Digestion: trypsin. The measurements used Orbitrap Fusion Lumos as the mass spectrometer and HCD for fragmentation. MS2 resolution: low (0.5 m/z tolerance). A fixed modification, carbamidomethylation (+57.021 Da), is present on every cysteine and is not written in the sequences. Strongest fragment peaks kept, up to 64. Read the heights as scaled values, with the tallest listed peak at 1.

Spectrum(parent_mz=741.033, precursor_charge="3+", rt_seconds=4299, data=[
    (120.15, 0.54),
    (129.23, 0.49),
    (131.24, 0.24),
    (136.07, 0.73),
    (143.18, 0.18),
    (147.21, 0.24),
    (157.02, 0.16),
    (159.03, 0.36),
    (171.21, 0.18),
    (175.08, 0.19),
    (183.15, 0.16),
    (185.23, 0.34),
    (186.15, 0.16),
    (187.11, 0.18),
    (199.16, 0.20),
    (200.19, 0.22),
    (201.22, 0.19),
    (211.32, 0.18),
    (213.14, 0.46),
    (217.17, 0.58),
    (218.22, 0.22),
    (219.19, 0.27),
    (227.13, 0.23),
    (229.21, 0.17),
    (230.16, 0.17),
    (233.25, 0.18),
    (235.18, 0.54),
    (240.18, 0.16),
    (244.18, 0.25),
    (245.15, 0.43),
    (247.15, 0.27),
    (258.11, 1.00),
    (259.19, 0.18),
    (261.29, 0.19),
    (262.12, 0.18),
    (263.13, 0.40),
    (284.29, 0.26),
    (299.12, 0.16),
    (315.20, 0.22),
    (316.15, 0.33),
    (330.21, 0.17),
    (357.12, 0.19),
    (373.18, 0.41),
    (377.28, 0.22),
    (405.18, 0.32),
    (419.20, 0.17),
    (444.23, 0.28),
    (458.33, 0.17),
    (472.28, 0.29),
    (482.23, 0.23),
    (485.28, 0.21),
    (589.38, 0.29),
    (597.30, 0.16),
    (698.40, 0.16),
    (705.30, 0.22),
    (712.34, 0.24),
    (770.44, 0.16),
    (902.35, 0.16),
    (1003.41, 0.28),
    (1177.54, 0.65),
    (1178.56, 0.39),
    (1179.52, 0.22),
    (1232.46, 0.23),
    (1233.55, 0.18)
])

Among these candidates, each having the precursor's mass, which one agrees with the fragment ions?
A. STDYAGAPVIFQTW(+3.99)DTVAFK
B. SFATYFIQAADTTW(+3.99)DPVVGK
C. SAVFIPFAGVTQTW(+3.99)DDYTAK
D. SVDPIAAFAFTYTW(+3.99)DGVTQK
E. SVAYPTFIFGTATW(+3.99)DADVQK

Candidate C: SAVFIPFAGVTQTW(+3.99)DDYTAK.

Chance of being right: 90%
Labelled peaks: 147.21 -> y(1) +K, 482.23 -> y(4) +YTA, 597.30 -> y(5) +D, 712.34 -> y(6) +D, 902.35 -> y(7) +W(+3.99), 1003.41 -> y(8) +T, 1232.46 -> y(10) +TQ, 159.03 -> b(2) +SA, 258.11 -> b(3) +V, 405.18 -> b(4) +F, 200.19 -> y(2)-H2O, 240.18 -> b(3)-H2O, 230.16 -> a(3), 120.15 -> Imm-F, 136.07 -> Imm-Y, 1233.55 -> y(10) 13C